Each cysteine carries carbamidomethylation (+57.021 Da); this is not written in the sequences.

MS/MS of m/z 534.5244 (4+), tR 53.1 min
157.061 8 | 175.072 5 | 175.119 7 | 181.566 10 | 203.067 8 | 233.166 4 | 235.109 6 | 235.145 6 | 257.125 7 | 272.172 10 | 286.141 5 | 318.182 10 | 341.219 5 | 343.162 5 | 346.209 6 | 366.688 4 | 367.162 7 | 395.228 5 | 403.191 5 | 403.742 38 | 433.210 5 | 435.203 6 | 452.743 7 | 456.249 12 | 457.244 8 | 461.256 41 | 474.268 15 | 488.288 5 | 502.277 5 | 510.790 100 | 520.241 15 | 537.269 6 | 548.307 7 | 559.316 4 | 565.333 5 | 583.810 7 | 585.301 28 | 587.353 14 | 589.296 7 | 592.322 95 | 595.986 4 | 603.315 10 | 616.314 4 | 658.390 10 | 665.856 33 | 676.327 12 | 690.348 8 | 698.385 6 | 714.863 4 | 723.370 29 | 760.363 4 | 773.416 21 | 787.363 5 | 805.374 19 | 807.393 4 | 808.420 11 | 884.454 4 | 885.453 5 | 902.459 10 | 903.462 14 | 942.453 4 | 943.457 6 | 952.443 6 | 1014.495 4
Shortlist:
- SDFK(+42.01)K(+42.01)DFYVDQIHRPR - 55%
- (+42.01)-SDFKK(+42.01)DFYVDQIHRPR - 5%
- other - 40%
Localization is not certain.
What each peak is for the leading candidate: 175.072 [a2], 175.119 [y1], 203.067 [b2], 272.172 [y2], 286.141 [internal-K(+42.01)D], 318.182 [internal-FK(+42.01)], 341.219 [internal-K(+42.01)K(+42.01)], 343.162 [internal-VDQ], 395.228 [y6-NH3 2+], 403.191 [b6 2+], 403.742 [y6 2+], 433.210 [internal-DFK(+42.01)], 452.743 [y7-NH3 2+], 456.249 [internal-K(+42.01)K(+42.01)D], 461.256 [y7 2+], 488.288 [internal-FK(+42.01)K(+42.01)], 502.277 [y8-NH3 2+], 510.790 [y8 2+], 520.241 [b4], 548.307 [y4-NH3], 565.333 [y4], 583.810 [y9-NH3 2+], 592.322 [y9 2+], 595.986 [y13 3+], 603.315 [internal-DFK(+42.01)K(+42.01)], 665.856 [y10 2+], 690.348 [b5], 723.370 [y11 2+], 787.363 [b6-H2O], 805.374 [b6], 808.420 [y12 2+], 952.443 [b7]

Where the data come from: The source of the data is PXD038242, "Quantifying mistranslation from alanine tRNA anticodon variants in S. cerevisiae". The sample was obtained from Saccharomyces cerevisiae. Sample details: material: cells; medium: medium lacking leucine and uracil. Proteolytic enzyme: trypsin. Acquired on Orbitrap Eclipse with HCD.